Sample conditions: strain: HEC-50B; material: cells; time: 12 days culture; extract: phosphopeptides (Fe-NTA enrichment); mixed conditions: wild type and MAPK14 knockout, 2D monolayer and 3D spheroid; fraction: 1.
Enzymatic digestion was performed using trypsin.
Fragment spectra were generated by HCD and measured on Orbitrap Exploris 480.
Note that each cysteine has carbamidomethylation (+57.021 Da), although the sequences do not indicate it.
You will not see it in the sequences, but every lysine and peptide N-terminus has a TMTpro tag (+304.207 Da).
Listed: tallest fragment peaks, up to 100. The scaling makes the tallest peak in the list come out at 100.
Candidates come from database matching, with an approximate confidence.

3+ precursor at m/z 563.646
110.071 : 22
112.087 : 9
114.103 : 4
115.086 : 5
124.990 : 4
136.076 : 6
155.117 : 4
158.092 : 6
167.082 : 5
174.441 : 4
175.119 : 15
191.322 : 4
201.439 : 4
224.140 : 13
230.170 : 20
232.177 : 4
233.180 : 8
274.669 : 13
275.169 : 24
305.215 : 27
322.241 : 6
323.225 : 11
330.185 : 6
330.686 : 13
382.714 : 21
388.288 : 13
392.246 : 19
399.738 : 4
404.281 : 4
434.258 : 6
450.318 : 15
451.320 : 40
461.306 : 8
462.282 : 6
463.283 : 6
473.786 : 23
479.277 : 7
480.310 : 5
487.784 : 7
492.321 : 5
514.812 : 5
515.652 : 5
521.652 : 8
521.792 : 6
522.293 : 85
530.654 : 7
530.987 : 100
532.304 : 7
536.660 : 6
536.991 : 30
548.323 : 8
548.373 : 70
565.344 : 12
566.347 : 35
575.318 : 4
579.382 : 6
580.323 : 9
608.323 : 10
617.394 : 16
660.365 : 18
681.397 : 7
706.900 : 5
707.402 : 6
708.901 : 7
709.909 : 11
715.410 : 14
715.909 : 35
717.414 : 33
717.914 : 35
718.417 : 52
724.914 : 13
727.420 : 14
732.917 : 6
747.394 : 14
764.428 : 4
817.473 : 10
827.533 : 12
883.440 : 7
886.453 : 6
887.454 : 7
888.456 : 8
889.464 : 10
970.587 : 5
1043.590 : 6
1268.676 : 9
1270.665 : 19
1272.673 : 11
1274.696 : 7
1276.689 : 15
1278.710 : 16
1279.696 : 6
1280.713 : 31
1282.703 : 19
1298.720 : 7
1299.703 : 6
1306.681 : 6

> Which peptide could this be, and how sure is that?
1. SSERPLS[Phospho]PK	0.99

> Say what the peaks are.
530.987 (p-H3PO4^3), 522.293 (b7-H3PO4^2), 548.373 (y2), 451.320 (y1), 305.215 (cleaved tag), 382.714 (b4^2), 392.246 (b1), 617.394 (y3-H3PO4), 747.394 (b4-NH3), 827.533 (y5-H3PO4), 608.323 (b3), 112.087 (Imm-R-NH3), 580.323 (a3), 532.304 (y6-H2O^2), 487.784 (b6^2), 479.277 (b2), 1043.590 (b7-H3PO4), 492.321 (y6-H3PO4^2), 764.428 (b4)

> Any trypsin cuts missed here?
No site was missed.

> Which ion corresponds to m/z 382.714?
m/z 382.714 corresponds to b4^2, i.e. the first 4 residues (SSER), charge 2+.

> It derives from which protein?
Rho guanine nucleotide exchange factor 6 (ARHGEF6, Q15052), residues 219 to 227.